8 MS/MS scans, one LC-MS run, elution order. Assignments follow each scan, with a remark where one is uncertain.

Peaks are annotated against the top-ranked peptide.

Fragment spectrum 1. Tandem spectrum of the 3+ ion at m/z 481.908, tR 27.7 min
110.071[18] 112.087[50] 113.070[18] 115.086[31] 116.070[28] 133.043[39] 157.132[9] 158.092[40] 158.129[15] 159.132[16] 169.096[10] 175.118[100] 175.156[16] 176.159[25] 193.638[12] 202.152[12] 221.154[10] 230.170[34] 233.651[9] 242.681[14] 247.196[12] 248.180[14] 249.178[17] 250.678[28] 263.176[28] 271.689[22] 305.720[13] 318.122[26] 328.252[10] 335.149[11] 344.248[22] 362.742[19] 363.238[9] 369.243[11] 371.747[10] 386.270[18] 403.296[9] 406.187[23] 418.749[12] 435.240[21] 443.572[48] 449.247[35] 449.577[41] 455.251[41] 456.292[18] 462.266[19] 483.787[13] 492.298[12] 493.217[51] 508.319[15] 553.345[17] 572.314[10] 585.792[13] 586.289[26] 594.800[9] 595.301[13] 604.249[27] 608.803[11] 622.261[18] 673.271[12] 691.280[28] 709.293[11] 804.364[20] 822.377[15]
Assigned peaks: 175.118 y1 +R; 335.149 y2 +C(cam); 406.187 y3 +A; 493.217 y4 +S; 622.261 y5 +E; 386.270 b1 +(tmt)-R; 193.638 b1(2+); 271.689 b2(2+) +R; 158.092 y1-NH3; 318.122 y2-NH3; 604.249 y5-H2O; 691.280 y6-H3PO4; 804.364 y7-H3PO4; 263.176 b2-NH3(2+); 362.742 b4-H3PO4(2+); 449.247 parent-H3PO4(3+); 112.087 Imm-R-NH3; 133.043 Imm-C(cam); 230.170 tag ion; 449.577 parent-H3PO4(3+) iso1
Call: (tmt)-RRLS(ph)ESAC(cam)R, probability 0.95

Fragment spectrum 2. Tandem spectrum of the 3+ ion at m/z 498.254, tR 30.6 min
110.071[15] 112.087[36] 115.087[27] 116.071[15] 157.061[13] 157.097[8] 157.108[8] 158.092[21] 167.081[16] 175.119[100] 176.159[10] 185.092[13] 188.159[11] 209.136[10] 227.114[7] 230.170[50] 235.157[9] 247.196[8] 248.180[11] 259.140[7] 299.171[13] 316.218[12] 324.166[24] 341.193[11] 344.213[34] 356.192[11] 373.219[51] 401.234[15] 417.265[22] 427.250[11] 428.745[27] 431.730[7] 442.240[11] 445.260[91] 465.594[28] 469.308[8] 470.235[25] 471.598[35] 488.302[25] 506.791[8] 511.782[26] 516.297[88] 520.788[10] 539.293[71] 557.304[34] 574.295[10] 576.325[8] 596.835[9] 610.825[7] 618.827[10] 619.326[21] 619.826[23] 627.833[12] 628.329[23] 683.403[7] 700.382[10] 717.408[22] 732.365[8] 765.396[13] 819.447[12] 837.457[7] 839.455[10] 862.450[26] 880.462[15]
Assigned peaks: 175.119 y1 +R; 373.219 y3 +PT; 344.213 b1 +(tmt)-N; 445.260 b2 +T; 516.297 b3 +A; 700.382 b5 +PS; 428.745 b6(2+) +R; 157.108 y1-H2O; 158.092 y1-NH3; 259.140 y2-NH3; 356.192 y3-NH3; 442.240 y4-H3PO4; 539.293 y5-H3PO4; 427.250 b2-H2O; 839.455 b6-NH3; 511.782 b8-H3PO4(2+); 316.218 a1; 417.265 a2; 488.302 a3; 465.594 parent-H3PO4(3+); 157.097 internal-PS-CO; 167.081 internal-PS-H2O; 185.092 internal-PS; 341.193 internal-PSR; 112.087 Imm-R-NH3; 230.170 tag ion
Call: (tmt)-NTAPSRPS(ph)PTR, probability 0.99

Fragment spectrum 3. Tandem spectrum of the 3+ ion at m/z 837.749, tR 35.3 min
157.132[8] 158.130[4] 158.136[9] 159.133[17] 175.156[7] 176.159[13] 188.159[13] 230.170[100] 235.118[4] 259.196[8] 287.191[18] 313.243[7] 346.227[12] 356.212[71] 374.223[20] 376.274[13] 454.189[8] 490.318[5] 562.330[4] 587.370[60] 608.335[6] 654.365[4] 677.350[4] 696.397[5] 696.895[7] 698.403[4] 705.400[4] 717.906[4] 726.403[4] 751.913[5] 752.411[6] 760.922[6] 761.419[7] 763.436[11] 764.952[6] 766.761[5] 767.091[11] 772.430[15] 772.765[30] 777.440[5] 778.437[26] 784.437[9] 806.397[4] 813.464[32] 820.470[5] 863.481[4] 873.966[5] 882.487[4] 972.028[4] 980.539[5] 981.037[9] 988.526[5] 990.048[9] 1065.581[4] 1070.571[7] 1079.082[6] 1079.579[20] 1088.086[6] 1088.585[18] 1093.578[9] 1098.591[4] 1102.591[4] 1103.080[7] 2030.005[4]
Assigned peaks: 376.274 y1 +K(tmt); 490.318 y2 +N; 587.370 y3 +P; 813.464 y5 +PE; 287.191 b1 +(tmt)-G; 454.189 b2 +S(ph); 698.403 y4-H2O; 882.487 y6-H3PO4; 863.481 y12-H3PO4(2+); 980.539 y14-H3PO4(2+); 356.212 b2-H3PO4; 677.350 b5-H3PO4; 806.397 b6-H3PO4; 259.196 a1; 230.170 tag ion; 981.037 y14-H3PO4(2+) iso1
Call: (tmt)-GS(ph)PHSEGGK(tmt)RS(ph)PEPNK(tmt), probability 0.95

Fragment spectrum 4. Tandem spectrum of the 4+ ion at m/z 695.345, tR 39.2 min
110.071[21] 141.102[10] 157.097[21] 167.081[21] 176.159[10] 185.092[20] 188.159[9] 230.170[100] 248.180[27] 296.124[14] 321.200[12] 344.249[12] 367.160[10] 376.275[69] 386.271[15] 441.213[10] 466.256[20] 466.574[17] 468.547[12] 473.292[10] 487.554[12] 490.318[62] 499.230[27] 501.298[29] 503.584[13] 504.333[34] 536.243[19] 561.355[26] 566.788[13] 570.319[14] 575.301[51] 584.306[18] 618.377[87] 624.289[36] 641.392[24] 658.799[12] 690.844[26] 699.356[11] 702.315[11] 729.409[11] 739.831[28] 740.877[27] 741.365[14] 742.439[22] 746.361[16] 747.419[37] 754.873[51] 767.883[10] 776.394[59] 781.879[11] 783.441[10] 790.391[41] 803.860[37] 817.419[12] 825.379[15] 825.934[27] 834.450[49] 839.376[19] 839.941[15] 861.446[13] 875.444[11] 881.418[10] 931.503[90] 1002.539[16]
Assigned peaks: 376.275 y1 +K(tmt); 490.318 y2 +N; 561.355 y3 +A; 618.377 y4 +G; 747.419 y5 +E; 834.450 y6 +S; 931.503 y7 +P; 466.256 y7(2+); 1002.539 y8 +A; 386.271 b1 +(tmt)-R; 501.298 b2 +D; 881.418 b5 +S(ph)GR; 441.213 b5(2+); 624.289 b9(2+); 739.831 b12(2+) +SSG; 803.860 b13(2+) +Q; 536.243 b13(3+); 839.376 b14(2+) +A; 473.292 y2-NH3; 729.409 y5-H2O; 817.419 y6-NH3; 570.319 b3-H3PO4; 783.441 b5-H3PO4; 575.301 b9-H3PO4(2+); 658.799 b10-H2O(2+); 702.315 b11-H2O(2+); 754.873 b13-H3PO4(2+); 790.391 b14-H3PO4(2+); 875.444 b16-H3PO4(2+); 690.844 parent-H2O(4+); 157.097 internal-PS-CO; 167.081 internal-PS-H2O; 185.092 internal-PS; 367.160 internal-PPGD; 230.170 tag ion
Call: (tmt)-RDS(ph)GRPPGDSSGQAVAPSEGANK(tmt), probability 0.99

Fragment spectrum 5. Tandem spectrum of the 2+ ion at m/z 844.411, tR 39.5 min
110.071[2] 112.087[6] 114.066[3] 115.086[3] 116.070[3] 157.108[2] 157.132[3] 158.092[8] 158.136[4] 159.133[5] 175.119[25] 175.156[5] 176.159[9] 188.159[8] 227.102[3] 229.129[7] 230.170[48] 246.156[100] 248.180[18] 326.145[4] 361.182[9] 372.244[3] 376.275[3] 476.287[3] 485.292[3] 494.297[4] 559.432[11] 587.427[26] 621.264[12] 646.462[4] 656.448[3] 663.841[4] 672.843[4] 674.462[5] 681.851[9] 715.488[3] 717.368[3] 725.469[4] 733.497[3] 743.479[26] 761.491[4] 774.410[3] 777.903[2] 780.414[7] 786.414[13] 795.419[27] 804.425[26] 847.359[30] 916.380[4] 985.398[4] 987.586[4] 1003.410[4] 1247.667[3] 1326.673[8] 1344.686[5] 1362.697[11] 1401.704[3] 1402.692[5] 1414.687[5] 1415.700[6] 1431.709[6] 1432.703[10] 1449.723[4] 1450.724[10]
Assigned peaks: 175.119 y1 +R; 246.156 y2 +A; 361.182 y3 +D; 621.264 y5 +ME; 847.359 y7 +PE; 587.427 b1 +(tmt)-K(tmt); 674.462 b2 +S; 157.108 y1-H2O; 158.092 y1-NH3; 229.129 y2-NH3; 916.380 y8-H3PO4; 1003.410 y9-H3PO4; 656.448 b2-H2O; 743.479 b3-H3PO4; 485.292 b5-H3PO4(2+); 1344.686 b8-H3PO4; 672.843 b8-H3PO4(2+); 559.432 a1; 646.462 a2; 795.419 parent-H3PO4(2+); 227.102 internal-PE; 112.087 Imm-R-NH3; 230.170 tag ion
Call: (tmt)-K(tmt)SS(ph)PEMEDAR, probability 0.99

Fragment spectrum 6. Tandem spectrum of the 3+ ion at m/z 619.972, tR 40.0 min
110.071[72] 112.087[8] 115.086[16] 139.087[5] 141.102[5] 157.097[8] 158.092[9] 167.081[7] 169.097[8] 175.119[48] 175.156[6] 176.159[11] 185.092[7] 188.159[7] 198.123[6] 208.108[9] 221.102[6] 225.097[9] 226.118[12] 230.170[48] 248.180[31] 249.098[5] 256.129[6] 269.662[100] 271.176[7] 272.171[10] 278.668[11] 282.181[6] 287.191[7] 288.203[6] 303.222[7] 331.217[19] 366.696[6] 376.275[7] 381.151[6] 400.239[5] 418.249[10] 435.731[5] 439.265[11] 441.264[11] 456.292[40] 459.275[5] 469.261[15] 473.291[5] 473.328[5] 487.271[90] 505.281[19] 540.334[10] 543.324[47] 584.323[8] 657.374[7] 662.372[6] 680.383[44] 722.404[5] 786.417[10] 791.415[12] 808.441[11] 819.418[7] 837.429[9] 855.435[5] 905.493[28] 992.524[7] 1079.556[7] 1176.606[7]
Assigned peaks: 175.119 y1 +R; 288.203 y2 +L; 456.292 y4 +PA; 543.324 y5 +S; 680.383 y6 +H; 808.441 y7 +Q; 905.493 y8 +P; 992.524 y9 +S; 1079.556 y10 +S; 1176.606 y11 +P; 331.217 b1 +(tmt)-T; 418.249 b2 +S; 158.092 y1-NH3; 271.176 y2-NH3; 439.265 y4-NH3; 662.372 y6-H2O; 791.415 y7-NH3; 400.239 b2-H2O; 487.271 b3-H3PO4; 584.323 b4-H3PO4; 855.435 b7-H3PO4; 303.222 a1; 141.102 internal-PA-CO; 157.097 internal-PS-CO; 167.081 internal-PS-H2O; 169.097 internal-PA; 185.092 internal-PS; 198.123 internal-PQ-CO; 225.097 internal-HS; 226.118 internal-PQ; 256.129 internal-SPA; 282.181 internal-PAL; 110.071 Imm-H; 112.087 Imm-R-NH3; 230.170 tag ion
Call: (tmt)-TSS(ph)PPSSPQHSPALR, probability 0.70; or (tmt)-TSSPPSS(ph)PQHSPALR, probability 0.20; or (tmt)-TSSPPS(ph)SPQHSPALR, probability 0.10

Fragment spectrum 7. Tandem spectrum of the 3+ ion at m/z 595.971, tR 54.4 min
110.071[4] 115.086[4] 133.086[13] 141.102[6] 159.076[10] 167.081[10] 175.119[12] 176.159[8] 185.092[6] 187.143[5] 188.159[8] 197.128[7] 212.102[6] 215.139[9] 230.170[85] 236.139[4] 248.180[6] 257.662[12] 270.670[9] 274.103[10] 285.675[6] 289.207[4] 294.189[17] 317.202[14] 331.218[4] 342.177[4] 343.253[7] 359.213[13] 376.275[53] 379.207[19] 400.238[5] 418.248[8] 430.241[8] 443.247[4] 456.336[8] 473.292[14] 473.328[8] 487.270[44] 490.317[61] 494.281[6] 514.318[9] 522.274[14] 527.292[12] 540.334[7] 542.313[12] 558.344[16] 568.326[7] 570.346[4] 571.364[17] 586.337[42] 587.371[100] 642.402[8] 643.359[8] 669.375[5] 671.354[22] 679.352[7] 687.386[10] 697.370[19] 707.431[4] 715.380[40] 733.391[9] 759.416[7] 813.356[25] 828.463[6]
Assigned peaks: 376.275 y1 +K(tmt); 490.317 y2 +N; 587.371 y3 +P; 294.189 y3(2+); 759.416 y5 +GD; 317.202 b1 +(tmt)-S; 418.248 b2 +T; 813.356 b5 +S(ph)VE; 473.292 y2-NH3; 570.346 y3-NH3; 285.675 y3-NH3(2+); 400.238 b2-H2O; 586.337 b4-H3PO4; 715.380 b5-H3PO4; 828.463 b6-H3PO4; 289.207 a1; 159.076 internal-TG; 187.143 internal-LT-CO; 197.128 internal-LT-H2O; 212.102 internal-PN; 215.139 internal-LT; 274.103 internal-TGD; 443.247 internal-VELT; 230.170 tag ion
Call: (tmt)-STS(ph)VELTGDPNK(tmt), probability 0.95

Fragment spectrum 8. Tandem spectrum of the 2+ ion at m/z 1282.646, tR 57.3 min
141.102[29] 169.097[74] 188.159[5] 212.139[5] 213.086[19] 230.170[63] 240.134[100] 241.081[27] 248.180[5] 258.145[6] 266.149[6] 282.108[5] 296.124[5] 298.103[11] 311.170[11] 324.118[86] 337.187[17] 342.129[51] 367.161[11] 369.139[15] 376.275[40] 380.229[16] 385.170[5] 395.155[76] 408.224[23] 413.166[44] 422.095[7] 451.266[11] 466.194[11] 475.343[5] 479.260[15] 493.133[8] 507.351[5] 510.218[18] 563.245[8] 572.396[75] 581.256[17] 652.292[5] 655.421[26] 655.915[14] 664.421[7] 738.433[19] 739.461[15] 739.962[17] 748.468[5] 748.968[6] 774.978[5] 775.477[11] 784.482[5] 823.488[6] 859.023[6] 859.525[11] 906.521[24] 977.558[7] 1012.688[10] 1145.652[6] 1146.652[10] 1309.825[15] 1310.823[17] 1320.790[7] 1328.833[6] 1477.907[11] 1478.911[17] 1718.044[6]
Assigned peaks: 376.275 y1 +K(tmt); 475.343 y2 +V; 572.396 y3 +P; 655.421 y4-H3PO4; 1012.688 y5-H3PO4; 1309.825 y8-H3PO4; 1477.907 y10-H3PO4; 739.461 y10-H3PO4(2+); 774.978 y11-H3PO4(2+); 859.023 y13-H3PO4(2+); 241.081 b2-H3PO4; 342.129 b3-H3PO4; 422.095 b3-H2O; 413.166 b4-H3PO4; 493.133 b4-H2O; 510.218 b5-H3PO4; 581.256 b6-H3PO4; 652.292 b7-H3PO4; 240.134 internal-APA; 266.149 internal-PAP; 311.170 internal-APAA; 337.187 internal-PAAP; 408.224 internal-PAAPA; 479.260 internal-PAAPAA; 823.488 internal-PAPAEK(tmt); 230.170 tag ion; 739.962 y10-H3PO4(2+) iso1; 859.525 y13-H3PO4(2+) iso1; 1310.823 y8-H3PO4 iso1; 1478.911 y10-H3PO4 iso1
Call: (ac)-S(ph)ETAPAAPAAPAPAEK(tmt)T(ph)PVK(tmt), probability 0.95

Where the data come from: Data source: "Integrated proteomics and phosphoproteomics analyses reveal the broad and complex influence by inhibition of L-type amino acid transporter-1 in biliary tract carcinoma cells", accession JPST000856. The biological source of the sample is Homo sapiens. Sample conditions: strain: KKU-213; material: biliary tract cancer cells; extract: IMAC phosphopeptide enrichment. Digested with trypsin. Instrument of acquisition: Q Exactive.